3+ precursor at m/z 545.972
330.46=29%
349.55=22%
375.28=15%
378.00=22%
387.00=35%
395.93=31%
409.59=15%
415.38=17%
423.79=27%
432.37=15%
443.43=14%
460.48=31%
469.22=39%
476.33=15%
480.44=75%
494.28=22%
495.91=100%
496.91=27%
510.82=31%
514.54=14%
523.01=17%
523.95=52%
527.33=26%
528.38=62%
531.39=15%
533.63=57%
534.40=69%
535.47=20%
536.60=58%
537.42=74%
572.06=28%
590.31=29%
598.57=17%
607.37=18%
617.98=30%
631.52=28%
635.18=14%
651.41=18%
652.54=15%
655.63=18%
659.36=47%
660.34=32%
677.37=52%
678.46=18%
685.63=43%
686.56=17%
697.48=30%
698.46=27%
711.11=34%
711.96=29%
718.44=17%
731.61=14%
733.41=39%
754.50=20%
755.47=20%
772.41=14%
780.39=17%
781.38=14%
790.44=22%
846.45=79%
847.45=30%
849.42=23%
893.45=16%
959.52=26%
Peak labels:
- 590.31: y5
- 677.37: y6
- 790.44: y7
- 395.93: y7^2
- 754.50: y14^2
- 846.45: b8
- 423.79: b8^2
- 959.52: b9
- 480.44: b9^2
- 523.95: b10^2
- 731.61: b14^2
- 772.41: y7-18 or b7-17
- 678.46: y6 iso1
ID: KPSVFTEGISSISKR
P(correct): 95%
Modified residues: none
Elemental formula: C72H122N20O23
Calculated mass: 1634.8992 Da
Share of listed intensity explained: 24%
Bonds covered: 5 of 14
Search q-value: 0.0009
Source protein: Uncharacterized protein (CGI_10016031, K1R3W7)
Protein's organism: Magallana gigas

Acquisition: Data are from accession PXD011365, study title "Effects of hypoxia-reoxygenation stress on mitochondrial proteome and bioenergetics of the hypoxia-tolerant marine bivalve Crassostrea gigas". The sample derives from Magallana gigas. Enzyme: trypsin. The fragment scans are low resolution (about ±0.5 m/z).